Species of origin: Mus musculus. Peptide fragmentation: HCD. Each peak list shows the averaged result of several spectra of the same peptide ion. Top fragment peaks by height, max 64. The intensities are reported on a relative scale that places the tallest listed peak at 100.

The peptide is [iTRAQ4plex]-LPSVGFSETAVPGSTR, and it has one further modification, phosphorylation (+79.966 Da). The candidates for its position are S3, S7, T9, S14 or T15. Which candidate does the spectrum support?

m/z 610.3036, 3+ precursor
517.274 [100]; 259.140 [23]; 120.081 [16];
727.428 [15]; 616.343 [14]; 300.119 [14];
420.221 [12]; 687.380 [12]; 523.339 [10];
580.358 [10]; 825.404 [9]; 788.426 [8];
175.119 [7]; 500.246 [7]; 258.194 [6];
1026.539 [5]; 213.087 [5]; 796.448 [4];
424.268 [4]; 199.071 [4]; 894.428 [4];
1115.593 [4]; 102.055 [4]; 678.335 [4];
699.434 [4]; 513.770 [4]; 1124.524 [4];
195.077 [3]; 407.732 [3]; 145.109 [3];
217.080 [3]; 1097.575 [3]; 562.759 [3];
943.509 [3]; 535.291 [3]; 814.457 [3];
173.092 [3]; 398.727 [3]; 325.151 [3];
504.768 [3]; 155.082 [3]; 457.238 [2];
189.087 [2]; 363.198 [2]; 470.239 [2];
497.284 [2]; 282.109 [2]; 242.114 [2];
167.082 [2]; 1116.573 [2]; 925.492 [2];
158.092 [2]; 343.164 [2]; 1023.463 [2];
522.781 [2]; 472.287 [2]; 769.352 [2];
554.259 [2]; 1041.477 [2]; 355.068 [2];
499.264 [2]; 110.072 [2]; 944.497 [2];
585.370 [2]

The observation of b5 at 678.335 and b6 at 825.404 is consistent with S3 and inconsistent with S7. A fit to b5 at 678.335, y8 at 788.426 and b6 at 825.404 is obtained with S3 and not with T9. Take y4 at 420.221, y5 at 517.274 and y6 at 616.343: this evidence fits S3 and not S14. Localized to S3: [iTRAQ4plex]-LPS[Phospho]VGFSETAVPGSTR.

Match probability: 99%
Peak assignments: 175.119 [y1]; 363.198 [y3]; 420.221 [y4]; 517.274 [y5]; 259.140 [y5(2+)]; 616.343 [y6]; 687.380 [y7]; 788.426 [y8]; 258.194 [b1]; 678.335 [b5]; 825.404 [b6]; 1041.477 [b8]; 158.092 [y1-NH3]; 499.264 [y5-H2O]; 500.246 [y5-NH3]; 424.268 [b3-H3PO4]; 523.339 [b4-H3PO4]; 580.358 [b5-H3PO4]; 727.428 [b6-H3PO4]; 814.457 [b7-H3PO4]; 894.428 [b7-H2O]; 943.509 [b8-H3PO4]; 1023.463 [b8-H2O]; 1124.524 [b9-H2O]; 1115.593 [b10-H3PO4]; 155.082 [internal PG]; 173.092 [internal TA]; 189.087 [internal ST]; 199.071 [internal SE-H2O]; 217.080 [internal SE]; 242.114 [internal PGS]; 343.164 [internal PGST]; 102.055 [immonium E]; 120.081 [immonium F]; 145.109 [cleaved tag]; 944.497 [b8-H3PO4 isotope]